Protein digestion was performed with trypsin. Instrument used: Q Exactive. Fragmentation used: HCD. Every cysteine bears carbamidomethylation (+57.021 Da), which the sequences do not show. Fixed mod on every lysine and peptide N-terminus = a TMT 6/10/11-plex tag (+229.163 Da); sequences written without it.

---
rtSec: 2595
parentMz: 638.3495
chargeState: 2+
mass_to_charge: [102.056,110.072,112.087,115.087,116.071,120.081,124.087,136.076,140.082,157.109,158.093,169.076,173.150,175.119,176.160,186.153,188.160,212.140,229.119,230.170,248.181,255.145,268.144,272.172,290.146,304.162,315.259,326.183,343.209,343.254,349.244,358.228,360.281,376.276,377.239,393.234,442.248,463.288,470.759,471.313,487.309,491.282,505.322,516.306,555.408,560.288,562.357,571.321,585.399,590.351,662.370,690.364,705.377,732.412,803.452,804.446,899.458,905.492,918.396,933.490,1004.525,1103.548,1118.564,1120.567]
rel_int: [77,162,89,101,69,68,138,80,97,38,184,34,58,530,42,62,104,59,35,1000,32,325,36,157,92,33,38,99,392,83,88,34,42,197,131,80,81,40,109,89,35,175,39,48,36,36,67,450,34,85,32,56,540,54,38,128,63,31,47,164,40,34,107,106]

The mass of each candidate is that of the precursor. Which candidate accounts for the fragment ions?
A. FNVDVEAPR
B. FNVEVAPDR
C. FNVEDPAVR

The answer is A.

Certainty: 99%
Fragment annotation: 175.119 (y1+); 272.172 (y2+); 343.209 (y3+); 571.321 (y5+); 899.458 (y8+); 377.239 (b1+); 491.282 (b2+); 590.351 (b3+); 705.377 (b4+); 804.446 (b5+); 933.490 (b6+); 1004.525 (b7+); 157.109 (y1-H2O+); 158.093 (y1-NH3+); 255.145 (y2-NH3+); 326.183 (y3-NH3+); 349.244 (a1+); 463.288 (a2+); 562.357 (a3+); 905.492 (a6+); 229.119 (int. VE); 102.056 (Imm-E); 112.087 (Imm-R-NH3); 120.081 (Imm-F); 230.170 (cleaved tag)